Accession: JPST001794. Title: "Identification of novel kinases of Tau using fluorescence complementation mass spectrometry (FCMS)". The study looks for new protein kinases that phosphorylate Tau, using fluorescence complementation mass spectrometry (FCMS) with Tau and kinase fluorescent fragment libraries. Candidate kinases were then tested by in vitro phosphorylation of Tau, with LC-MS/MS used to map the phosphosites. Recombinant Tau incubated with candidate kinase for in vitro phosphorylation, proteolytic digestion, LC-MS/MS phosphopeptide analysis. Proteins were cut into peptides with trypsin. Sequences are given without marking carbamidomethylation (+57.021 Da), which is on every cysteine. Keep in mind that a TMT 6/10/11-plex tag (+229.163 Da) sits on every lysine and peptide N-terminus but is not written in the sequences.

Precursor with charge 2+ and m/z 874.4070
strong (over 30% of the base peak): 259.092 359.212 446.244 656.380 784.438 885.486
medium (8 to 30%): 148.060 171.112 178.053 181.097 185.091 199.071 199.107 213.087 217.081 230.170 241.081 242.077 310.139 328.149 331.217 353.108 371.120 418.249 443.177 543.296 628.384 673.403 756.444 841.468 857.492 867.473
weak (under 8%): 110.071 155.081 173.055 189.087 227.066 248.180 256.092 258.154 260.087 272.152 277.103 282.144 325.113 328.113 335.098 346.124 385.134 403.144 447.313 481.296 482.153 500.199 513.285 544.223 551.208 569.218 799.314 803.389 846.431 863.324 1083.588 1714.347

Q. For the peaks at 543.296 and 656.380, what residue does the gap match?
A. Gap 113.084: leucine or isoleucine (L/I), residue mass 113.084.

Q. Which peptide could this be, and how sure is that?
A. ESPLQTPTEDGSEE
Estimated probability: 99%
Lower-ranked matches: none

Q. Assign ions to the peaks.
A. 148.060 (y1) | 171.112 (int(TP-CO)) | 173.055 (int(DG)) | 181.097 (int(TP-H2O)) | 185.091 (int(SP)) | 189.087 (int(SE-CO)) | 199.071 (int(SE-H2O)) | 199.107 (int(TP)) | 217.081 (int(SE)) | 230.170 (whole tag) | 242.077 (int(DGS-H2O)) | 259.092 (y2-H2O) | 260.087 (int(DGS)) | 277.103 (y2) | 310.139 (int(PTE-H2O)) | 328.149 (int(PTE)) | 331.217 (a1) | 346.124 (y3-H2O) | 359.212 (b1) | 403.144 (y4-H2O) | 418.249 (a2) | 443.177 (int(PTED)) | 446.244 (b2) | 500.199 (int(PTEDG)) | 543.296 (b3) | 628.384 (a4) | 656.380 (b4) | 756.444 (a5) | 784.438 (b5) | 857.492 (a6) | 863.324 (y8) | 867.473 (b6-H2O) | 885.486 (b6) | 1083.588 (b8)

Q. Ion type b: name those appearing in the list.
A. b1, b2, b3, b4, b5, b6 and b8.

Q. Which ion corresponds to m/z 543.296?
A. m/z: 543.296 | Ion: b3 | Description: the first 3 residues (ESP), charge 1+

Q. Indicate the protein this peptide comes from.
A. Microtubule-associated protein tau (MAPT, P10636), residues 45 to 58.

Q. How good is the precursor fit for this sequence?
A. A theoretical m/z of 874.4072 puts the error at -0.2 ppm.